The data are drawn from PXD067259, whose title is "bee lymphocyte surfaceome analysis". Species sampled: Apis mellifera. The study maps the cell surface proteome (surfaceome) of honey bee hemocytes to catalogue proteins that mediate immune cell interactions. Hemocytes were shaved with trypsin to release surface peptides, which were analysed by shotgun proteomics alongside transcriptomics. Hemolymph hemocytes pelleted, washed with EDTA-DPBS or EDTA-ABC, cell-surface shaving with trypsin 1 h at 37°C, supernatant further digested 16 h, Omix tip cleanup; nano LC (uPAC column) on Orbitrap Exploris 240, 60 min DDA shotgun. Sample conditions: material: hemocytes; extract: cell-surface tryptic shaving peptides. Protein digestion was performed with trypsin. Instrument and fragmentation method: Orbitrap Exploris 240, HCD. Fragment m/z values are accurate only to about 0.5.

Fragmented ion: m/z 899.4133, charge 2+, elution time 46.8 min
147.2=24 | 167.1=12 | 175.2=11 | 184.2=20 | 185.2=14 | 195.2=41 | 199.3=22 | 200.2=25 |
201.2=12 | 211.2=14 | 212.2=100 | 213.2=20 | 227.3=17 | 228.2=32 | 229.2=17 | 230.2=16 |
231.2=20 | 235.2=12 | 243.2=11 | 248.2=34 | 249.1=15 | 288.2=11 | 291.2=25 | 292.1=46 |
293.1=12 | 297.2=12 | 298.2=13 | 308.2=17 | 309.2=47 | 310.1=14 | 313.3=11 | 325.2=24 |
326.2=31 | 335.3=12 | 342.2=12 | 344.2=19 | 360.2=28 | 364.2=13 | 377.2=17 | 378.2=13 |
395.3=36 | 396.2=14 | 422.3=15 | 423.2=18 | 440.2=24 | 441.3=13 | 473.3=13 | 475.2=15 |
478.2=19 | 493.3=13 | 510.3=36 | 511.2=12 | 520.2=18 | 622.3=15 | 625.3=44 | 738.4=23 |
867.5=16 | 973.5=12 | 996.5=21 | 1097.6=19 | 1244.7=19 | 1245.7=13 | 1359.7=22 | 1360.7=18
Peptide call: NPNLDFTEEIDDFTK - very strong
Mods: none
Calculated mass: 1796.8105 Da
Share of listed intensity explained: 50%
Bonds covered: 13 of 14
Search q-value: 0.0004
Precursor neutral mass: 1796.812 Da
Residues whose order the peaks leave open: N1-P2
Peak identities:
| m/z | ion |
|---|---|
| 212.2 | b2 |
| 309.2 | b3-NH3 |
| 625.3 | y5 |
| 195.2 | b2-NH3 |
| 510.3 | y4 |
| 395.3 | y3 |
| 248.2 | y2 |
| 326.2 | b3 |
| 147.2 | y1 |
| 738.4 | y6 |
| 1359.7 | y11 |
| 996.5 | y8 |
| 184.2 | a2 |
| 231.2 | y2-NH3 |
| 1244.7 | y10 |
| 1097.6 | y9 |
| 1360.7 | y11 isotope |
| 377.2 | y3-H2O |
| 308.2 | b3-H2O |
| 867.5 | y7 |
| 422.3 | b4-NH3 |
| 493.3 | y4-NH3 |
| 1245.7 | y10 isotope |
| 298.2 | a3 |
| 511.2 | y4 isotope |